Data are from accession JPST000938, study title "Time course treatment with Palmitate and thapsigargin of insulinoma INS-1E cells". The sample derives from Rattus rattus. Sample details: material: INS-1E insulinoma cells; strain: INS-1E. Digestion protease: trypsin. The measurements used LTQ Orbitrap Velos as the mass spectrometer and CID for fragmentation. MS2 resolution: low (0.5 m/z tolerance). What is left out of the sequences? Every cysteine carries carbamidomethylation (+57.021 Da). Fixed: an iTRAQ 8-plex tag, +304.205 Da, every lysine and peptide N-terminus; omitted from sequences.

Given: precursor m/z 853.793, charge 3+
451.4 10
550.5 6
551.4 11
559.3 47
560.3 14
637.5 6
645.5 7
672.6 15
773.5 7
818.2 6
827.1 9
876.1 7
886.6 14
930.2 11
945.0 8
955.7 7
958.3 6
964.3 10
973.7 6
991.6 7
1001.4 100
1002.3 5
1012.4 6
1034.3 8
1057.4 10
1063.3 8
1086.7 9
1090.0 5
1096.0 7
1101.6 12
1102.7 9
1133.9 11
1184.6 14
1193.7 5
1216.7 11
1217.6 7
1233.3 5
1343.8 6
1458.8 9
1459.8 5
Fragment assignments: 1001.4 [b14²⁺], 559.3 [y5], 672.6 [b9²⁺ or y6], 886.6 [b5], 560.3 [y5+i], 1101.6 [y9], 1216.7 [y10], 551.4 [y9²⁺], 1458.8 [b10], 1102.7 [y9+i], 1086.7 [b7], 645.5 [b3], 1217.6 [y10+i], 773.5 [b4], 955.7 [b6-H2O], 958.3 [y16²⁺], 973.7 [b6], 1343.8 [b9], 1459.8 [b10+i]
Candidate peptides:
- NLIQISIQEDPW[+31.9898]NLPSSIR: likely
Neutral mass: 2558.357 Da